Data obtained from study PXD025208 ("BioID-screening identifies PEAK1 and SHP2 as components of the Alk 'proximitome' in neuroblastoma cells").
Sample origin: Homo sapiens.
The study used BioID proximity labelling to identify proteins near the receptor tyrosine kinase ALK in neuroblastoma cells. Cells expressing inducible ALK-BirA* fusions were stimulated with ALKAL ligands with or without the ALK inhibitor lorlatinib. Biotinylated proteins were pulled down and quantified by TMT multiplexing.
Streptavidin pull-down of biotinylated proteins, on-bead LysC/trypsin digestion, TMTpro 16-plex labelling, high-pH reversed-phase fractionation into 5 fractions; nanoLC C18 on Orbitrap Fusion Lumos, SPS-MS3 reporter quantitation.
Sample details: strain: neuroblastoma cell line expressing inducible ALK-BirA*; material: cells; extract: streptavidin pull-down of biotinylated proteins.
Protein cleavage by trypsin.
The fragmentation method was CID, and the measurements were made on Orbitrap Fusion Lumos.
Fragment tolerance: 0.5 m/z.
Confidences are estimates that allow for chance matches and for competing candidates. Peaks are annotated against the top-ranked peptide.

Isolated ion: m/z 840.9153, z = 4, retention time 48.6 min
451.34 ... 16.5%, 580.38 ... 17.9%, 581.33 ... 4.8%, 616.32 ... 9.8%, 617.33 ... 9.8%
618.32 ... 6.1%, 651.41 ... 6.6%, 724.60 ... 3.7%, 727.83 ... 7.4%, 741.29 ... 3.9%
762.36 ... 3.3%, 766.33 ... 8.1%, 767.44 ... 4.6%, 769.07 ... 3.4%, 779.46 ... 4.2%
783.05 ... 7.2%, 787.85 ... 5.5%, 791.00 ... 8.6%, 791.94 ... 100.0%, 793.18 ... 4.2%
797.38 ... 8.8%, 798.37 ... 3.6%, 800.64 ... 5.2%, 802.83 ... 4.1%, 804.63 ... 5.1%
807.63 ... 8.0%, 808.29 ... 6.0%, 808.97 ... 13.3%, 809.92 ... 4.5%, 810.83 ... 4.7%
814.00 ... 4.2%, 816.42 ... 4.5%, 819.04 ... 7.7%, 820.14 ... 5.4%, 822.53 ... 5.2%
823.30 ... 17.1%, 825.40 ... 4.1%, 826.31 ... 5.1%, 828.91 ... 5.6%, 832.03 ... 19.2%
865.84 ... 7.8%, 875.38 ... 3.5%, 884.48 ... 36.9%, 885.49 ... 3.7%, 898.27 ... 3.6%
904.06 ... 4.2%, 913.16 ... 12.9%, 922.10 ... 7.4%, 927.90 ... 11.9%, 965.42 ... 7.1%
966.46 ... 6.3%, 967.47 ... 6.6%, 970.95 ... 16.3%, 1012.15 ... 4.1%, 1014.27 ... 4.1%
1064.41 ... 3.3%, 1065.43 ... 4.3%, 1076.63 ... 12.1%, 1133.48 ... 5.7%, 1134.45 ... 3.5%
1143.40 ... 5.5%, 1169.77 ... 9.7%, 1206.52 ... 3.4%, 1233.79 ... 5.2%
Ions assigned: 451.34 y1 +K[TMTpro]; 580.38 y2 +E; 651.41 y3 +A; 766.33 y4 +D; 769.07 y11++; 797.38 y12++ +G; 1206.52 b8; 884.48 b10++ +EK[TMTpro]; 913.16 b11++ +G; 1012.15 b13++ +PT; 1169.77 b16++ +EDA; 1233.79 b17++ +Q; 816.42 b5-NH3; 1076.63 b14++ or y7-H2O; 581.33 y2 iso1; 767.44 y4 iso1
Sequence: [TMTpro]-NVGEEEDEEK[TMTpro]GPTEDAQEDAEK[TMTpro] (0.99)
Modifications: a TMTpro tag on the N-terminus, a TMTpro tag on K10 and a TMTpro tag on K22; Calculated mass: 3359.6310 Da; Mass error: +0.3 ppm; Explained intensity: 28%; Bond coverage: 10 of 21; From protein: Protein CLEC16A (CLEC16A, Q2KHT3); Position in protein: 395-416